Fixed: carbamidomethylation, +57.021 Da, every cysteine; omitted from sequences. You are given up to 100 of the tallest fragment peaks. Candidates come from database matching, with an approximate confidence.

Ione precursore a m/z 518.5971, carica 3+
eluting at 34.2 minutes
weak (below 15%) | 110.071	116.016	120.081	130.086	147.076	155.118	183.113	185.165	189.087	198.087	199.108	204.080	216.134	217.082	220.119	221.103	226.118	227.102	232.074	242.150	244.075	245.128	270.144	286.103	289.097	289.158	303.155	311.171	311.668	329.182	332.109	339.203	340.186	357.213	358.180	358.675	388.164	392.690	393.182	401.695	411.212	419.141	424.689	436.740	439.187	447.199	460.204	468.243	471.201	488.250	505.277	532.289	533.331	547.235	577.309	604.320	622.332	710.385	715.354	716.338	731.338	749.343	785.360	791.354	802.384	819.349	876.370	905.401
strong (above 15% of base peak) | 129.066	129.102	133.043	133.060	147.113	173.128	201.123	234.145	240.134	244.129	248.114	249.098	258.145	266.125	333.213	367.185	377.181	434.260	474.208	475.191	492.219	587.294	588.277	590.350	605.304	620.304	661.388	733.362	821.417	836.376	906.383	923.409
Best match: QHPELQCAGVTVSK
Probability correct: 99%
Mods: only the fixed ones
Calculated monoisotopic mass: 1552.7668 Da
Bond coverage: 11 of 13
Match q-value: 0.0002
Observed mass: 1552.769 Da
Termini: one end was not made by the enzyme
Labelled peaks: 147.113 [y1], 234.145 [y2], 333.213 [y3], 434.260 [y4], 533.331 [y5], 590.350 [y6], 661.388 [y7], 821.417 [y8], 411.212 [y8^2], 266.125 [b2], 492.219 [b4], 605.304 [b5], 303.155 [b5^2], 733.362 [b6], 367.185 [b6^2], 447.199 [b7^2], 129.102 [y1-H2O], 130.086 [y1-NH3], 216.134 [y2-H2O], 248.114 [b2-H2O], 249.098 [b2-NH3], 474.208 [b4-H2O], 475.191 [b4-NH3], 587.294 [b5-H2O], 588.277 [b5-NH3], 715.354 [b6-H2O], 716.338 [b6-NH3], 358.180 [b6-H2O^2], 358.675 [b6-NH3^2], 876.370 [b7-NH3], 577.309 [a5], 129.066 [internal AG], 173.128 [internal VT-CO], 183.113 [internal VT-H2O], 199.108 [internal PE-CO], 201.123 [internal VT], 204.080 [internal CA-CO], 227.102 [internal PE], 232.074 [internal CA], 240.134 [internal GVT-H2O], 242.150 [internal LQ], 258.145 [internal GVT], 289.097 [internal QC], 329.182 [internal AGVT], 340.186 [internal PEL], 357.213 [internal GVTV], 388.164 [internal CAGV], 468.243 [internal PELQ], 110.071 [imm(H)], 133.043 [imm(C(cam))]

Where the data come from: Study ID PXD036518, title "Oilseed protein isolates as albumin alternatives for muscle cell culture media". The study tests bulk oilseed protein isolates from rapeseed, cottonseed and soybean as cheap replacements for recombinant albumin in serum-free media for bovine muscle stem cells. The isolates were characterized by shotgun proteomics to relate their protein composition to their function in culture. Conditions of this sample: organism: Glycine max; material: soybean protein isolate; extract: alkaline extraction, acid precipitation, soluble at pH 7.2, ultrafiltration 3 kDa. The proteins had been digested by trypsin. Note that the data were acquired on Orbitrap Exploris 480 with HCD fragmentation.